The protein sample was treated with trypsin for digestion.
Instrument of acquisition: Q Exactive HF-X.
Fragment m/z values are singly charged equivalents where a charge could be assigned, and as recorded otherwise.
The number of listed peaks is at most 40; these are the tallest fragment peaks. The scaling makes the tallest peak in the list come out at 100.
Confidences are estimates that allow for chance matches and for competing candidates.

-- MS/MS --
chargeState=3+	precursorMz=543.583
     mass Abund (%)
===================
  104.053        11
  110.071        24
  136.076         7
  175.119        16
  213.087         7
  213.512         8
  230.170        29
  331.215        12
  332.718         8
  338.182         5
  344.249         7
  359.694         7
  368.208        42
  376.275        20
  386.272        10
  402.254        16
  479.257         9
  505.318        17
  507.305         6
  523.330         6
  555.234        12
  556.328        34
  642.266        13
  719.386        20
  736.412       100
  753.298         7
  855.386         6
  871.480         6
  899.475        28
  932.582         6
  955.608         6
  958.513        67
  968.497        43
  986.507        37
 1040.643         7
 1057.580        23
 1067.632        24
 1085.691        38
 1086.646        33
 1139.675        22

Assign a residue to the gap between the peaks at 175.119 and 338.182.
The peaks are 163.063 apart, matching tyrosine (Y) with residue mass 163.063.

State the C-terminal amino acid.
Arginine, i.e. R.

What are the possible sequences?
[+229.1629]-TAPGMGDQSGC[+57.0215]YR
ID confidence: 99%

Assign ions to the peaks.
175.119 is y1; 338.182 is y2; 555.234 is y4; 642.266 is y5; 331.215 is b1; 402.254 is b2; 556.328 is b4; 753.298 is y6-NH3; 104.053 is imm(M); 136.076 is imm(Y); 230.170 is intact tag

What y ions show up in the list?
y1, y2, y4 and y5.

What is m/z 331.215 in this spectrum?
The signal at m/z 331.215 is annotated b1: the first residue (T), charge 1+.

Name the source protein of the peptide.
RNA-binding protein 4B (RBM4B, Q9BQ04), residues 152 to 164 (other genes whose proteins hold it: 1).

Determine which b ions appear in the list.
b1, b2 and b4.